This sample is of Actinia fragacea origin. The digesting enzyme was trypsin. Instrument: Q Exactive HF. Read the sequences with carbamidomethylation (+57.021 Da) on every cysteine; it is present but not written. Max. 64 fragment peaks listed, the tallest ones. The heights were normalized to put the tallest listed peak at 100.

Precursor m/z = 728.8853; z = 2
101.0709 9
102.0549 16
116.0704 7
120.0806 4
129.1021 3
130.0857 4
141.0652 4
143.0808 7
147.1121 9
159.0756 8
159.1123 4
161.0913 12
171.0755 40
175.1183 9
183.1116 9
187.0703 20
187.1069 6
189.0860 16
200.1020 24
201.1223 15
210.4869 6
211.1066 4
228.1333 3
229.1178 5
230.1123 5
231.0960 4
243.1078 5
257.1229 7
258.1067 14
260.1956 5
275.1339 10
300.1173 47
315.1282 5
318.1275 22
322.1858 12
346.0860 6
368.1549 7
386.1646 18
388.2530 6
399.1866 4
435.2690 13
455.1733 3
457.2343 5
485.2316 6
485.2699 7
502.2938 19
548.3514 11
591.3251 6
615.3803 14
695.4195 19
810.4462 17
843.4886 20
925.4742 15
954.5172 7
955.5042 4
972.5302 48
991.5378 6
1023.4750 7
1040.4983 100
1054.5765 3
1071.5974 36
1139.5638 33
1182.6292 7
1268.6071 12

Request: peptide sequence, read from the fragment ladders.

Precursor: m/z 728.8853; charge: 2+; neutral mass: 1455.756 Da.

y ions, from the C-terminus, starting at water plus a proton (19.018):
y1 147.1121: +128.0943 = K
y2 260.1956: +113.0835 = L/I
y3 388.2530: +128.0574 = Q
y4 502.2938: +114.0408 = N
y5 615.3803: +113.0865 = L/I
y7 843.4886: +228.1083 = possibly D + L/I, or E + V, or M + P (order not shown)
y8 972.5302: +129.0416 = E
y9 1071.5974: +99.0672 = V
Last y ion to whole peptide (MH+): 385.17 = an open gap

For the b series, read from the N-terminus and start from a proton (1.007):
b(n) 187.0703: +186.0630 = possibly W, or A + D, or E + G (order not shown)
b(n) 258.1067: +71.0364 = A
b(n) 386.1646: +128.0579 = Q
b(n) 485.2316: +99.0670 = V

That gives <gap 186.0630>AQVE<gap 228.1083>LNQLK; these steps do not settle the rest. L is written for L/I.

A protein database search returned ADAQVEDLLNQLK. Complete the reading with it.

AD accounts for the 186.0630 gap (calc. 186.064).
DL accounts for the 228.1083 gap (calc. 228.111).
The whole peptide comes to 1455.757 Da, against 1455.756 measured.

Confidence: confident, 99%
Peak identities:
m/z 101.0709: immonium Q
m/z 102.0549: immonium E
m/z 129.1021: y1-H2O
m/z 130.0857: y1-NH3
m/z 147.1121: y1
m/z 159.0756: a2
m/z 187.0703: b2
m/z 230.1123: a3
m/z 258.1067: b3
m/z 260.1956: y2
m/z 315.1282: int. DAQ
m/z 368.1549: b4-H2O
m/z 386.1646: b4
m/z 388.2530: y3
m/z 457.2343: a5
m/z 485.2316: b5
m/z 485.2699: y4-NH3
m/z 502.2938: y4
m/z 591.3251: y10-H2O^2
m/z 615.3803: y5
m/z 843.4886: y7
m/z 954.5172: y8-H2O
m/z 955.5042: y8-NH3
m/z 972.5302: y8
m/z 1054.5765: y9-NH3
m/z 1071.5974: y9
m/z 1182.6292: y10-NH3